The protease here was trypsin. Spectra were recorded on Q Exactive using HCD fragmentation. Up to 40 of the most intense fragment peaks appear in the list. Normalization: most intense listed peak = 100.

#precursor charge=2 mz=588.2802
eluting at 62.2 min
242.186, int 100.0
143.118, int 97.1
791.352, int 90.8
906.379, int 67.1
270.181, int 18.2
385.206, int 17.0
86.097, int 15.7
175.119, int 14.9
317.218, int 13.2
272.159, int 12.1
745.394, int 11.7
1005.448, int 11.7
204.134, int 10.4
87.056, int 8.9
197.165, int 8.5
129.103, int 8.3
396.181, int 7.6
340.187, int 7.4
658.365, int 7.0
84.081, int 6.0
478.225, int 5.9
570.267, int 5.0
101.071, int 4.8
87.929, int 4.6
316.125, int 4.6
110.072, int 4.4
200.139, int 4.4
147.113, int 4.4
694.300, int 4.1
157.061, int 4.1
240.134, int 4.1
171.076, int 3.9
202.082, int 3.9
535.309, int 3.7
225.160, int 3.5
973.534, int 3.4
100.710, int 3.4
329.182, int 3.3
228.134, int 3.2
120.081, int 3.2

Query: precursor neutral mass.
Neutral mass: 1174.546 Da; formula: (m/z − 1.00728) × 2.

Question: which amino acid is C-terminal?
Arginine, symbol R.

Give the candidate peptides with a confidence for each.
[Carbamidomethyl]-LVDPSESSER
Match confidence: very likely

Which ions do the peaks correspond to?
m/z 86.097: imm. L/I
m/z 143.118: a1
m/z 175.119: y1
m/z 242.186: a2
m/z 270.181: b2
m/z 385.206: b3
m/z 396.181: y7(2+)
m/z 478.225: y4
m/z 694.300: y6
m/z 791.352: y7
m/z 906.379: y8
m/z 1005.448: y9

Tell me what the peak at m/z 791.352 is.
That peak, m/z 791.352, is y7: the last 7 residues (PSESSER), charge 1+.

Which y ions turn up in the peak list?
y1, y4, y6, y7, y8 and y9.

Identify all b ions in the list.
b2 and b3.